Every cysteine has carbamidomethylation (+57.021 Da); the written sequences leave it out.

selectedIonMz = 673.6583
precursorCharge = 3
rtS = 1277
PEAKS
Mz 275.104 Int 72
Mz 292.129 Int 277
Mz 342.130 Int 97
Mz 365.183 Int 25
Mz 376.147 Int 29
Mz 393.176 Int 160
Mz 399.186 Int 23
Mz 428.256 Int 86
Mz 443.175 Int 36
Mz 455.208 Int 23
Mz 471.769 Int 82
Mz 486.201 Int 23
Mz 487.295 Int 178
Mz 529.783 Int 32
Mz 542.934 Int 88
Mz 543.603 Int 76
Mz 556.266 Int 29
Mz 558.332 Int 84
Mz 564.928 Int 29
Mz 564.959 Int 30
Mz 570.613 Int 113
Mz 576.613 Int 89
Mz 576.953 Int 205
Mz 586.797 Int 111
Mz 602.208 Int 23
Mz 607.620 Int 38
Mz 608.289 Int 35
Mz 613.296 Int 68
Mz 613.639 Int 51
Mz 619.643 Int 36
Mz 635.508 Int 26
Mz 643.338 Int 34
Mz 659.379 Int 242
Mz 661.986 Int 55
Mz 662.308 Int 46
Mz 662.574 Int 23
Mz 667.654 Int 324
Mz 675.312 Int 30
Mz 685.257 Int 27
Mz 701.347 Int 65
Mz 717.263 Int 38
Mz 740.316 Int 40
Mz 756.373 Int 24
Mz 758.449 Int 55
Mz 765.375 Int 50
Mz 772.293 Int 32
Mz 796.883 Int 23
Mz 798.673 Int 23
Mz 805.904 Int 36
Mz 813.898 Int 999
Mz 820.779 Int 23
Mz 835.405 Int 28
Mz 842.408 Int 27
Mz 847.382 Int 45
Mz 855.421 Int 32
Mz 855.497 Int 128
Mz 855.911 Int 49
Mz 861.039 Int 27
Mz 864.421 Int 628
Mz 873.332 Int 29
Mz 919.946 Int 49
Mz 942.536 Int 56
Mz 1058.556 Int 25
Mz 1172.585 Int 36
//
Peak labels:
y4+ 487.30
y5+ +A 558.33
y6+ +T 659.38
y7+ +V 758.45
y8+ +P 855.50
y8++ 428.26
y9+ +S 942.54
y9++ 471.77
y11+ +N[Deamidated]D 1172.59
y11++ 586.80
y12++ +I 643.34
y14++ +ED 765.38
y15++ +P 813.90
y15+++ 542.93
y16++ +T 864.42
y16+++ 576.61
b2+ +YQ 292.13
b3+ +T 393.18
b7+ 847.38
y14-H2O++ 756.37
y16-H2O++ 855.42
y16-NH3++ 855.91
y17-NH3++ 919.95
b2-NH3+ 275.10
b3-NH3+ 376.15
b6-NH3+ 717.26
a3+ 365.18
p-H2O+++ 667.65
internal PED 342.13
internal DSPV 399.19
internal TPED 443.18
internal PEDI 455.21
Proposed sequence: YQTPEDIN[Deamidated]DSPVTAPSKR [likely]

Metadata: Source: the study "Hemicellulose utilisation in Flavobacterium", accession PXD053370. Origin (species): Flavobacterium sp. F52. Protein cleavage by trypsin. The data come from Orbitrap Fusion.